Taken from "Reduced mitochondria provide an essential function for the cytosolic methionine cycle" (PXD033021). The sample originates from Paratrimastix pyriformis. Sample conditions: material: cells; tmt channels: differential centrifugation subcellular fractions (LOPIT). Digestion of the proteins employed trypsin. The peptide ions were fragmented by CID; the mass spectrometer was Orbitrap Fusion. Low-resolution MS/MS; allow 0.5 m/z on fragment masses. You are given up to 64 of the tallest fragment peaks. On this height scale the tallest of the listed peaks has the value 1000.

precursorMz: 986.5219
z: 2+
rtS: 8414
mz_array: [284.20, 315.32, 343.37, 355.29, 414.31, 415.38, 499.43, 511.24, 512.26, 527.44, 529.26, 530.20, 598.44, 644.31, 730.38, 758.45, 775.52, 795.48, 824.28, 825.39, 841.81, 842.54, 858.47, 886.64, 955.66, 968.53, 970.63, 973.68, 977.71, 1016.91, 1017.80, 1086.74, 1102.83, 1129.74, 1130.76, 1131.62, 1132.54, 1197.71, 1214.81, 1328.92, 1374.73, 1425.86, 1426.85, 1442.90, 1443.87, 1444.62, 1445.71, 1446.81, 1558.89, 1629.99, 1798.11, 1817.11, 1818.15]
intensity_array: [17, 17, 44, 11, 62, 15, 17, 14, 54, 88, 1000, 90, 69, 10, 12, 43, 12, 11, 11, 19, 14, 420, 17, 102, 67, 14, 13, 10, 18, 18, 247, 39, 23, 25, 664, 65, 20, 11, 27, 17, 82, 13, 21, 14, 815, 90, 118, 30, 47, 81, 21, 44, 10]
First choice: [TMT6plex]-LALAC[Carbamidomethyl]QMIPTDPWAR - firm, 99%
PTMs: a TMT 6/10/11-plex tag on the N-terminus and carbamidomethylation on C5; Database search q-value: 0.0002; Protein: Citrate lyase alpha chain (PAPYR_9652, A0ABQ8U7X2); Taxon: Paratrimastix pyriformis; Precursor neutral mass: 1971.029 Da
Fragment annotation: b1 343.37, y4-NH3 512.26, b3 527.44, y4 529.26, y4 M+1 530.20, b4 598.44, b5 758.45, y7 842.54, b6 886.64, y8 955.66, b7 1017.80, y9 1086.74, a8 1102.83, b8 1130.76, b8 M+1 1131.62, y10 1214.81, b10 1328.92, y11 1374.73, b11-NH3 1426.85, b11 1443.87, y12 1445.71, y12 M+1 1446.81, y13 1558.89, y14 1629.99, b14 1798.11